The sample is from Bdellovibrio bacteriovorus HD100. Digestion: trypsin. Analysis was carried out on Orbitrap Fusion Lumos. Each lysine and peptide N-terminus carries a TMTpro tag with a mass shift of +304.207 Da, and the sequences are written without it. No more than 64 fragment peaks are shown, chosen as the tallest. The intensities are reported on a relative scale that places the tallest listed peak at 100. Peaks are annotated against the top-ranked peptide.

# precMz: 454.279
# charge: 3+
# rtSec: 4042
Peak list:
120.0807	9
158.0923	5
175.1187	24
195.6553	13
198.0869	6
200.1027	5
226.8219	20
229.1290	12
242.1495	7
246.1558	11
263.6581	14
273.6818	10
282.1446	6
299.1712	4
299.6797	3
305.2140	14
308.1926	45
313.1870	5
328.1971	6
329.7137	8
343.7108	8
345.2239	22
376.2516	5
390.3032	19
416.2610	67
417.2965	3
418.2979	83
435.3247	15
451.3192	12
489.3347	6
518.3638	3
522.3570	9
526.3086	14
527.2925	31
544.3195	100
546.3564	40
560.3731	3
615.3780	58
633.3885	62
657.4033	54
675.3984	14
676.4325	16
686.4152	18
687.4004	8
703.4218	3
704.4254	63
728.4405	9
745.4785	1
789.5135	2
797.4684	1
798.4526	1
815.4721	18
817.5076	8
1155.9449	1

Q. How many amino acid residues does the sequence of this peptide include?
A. Number of residues: 10.

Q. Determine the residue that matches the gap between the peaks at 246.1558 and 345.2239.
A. Observed 99.0681, residue mass 99.0684, matched to valine (V).

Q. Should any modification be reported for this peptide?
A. Nope.

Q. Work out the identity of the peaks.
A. 158.0923: y1-NH3 | 175.1187: y1 | 200.1027: internal-QA | 229.1290: y2-NH3 | 242.1495: internal-IQ | 246.1558: y2 | 299.1712: internal-QAV | 305.2140: intact tag | 313.1870: internal-AIQ | 328.1971: y3-NH3 | 345.2239: y3 | 390.3032: a1 | 416.2610: y4 | 418.2979: b1 | 518.3638: a2 | 527.2925: y5-NH3 | 544.3195: y5 | 546.3564: b2 | 615.3780: b3-H2O | 633.3885: b3 | 657.4033: y6 | 676.4325: a4 | 686.4152: b4-H2O | 687.4004: b4-NH3 | 704.4254: b4 | 728.4405: y7 | 789.5135: a5 | 797.4684: y8-H2O | 798.4526: y8-NH3 | 815.4721: y8 | 817.5076: b5

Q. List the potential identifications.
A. IQSAIQAVAR - 99%

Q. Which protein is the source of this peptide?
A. Small ribosomal subunit protein uS4A (rpsD1, Q6MJ35), residues 157 to 166.

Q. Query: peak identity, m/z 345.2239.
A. Peak at m/z 345.2239, assigned y3: the last 3 residues (VAR), charge 1+.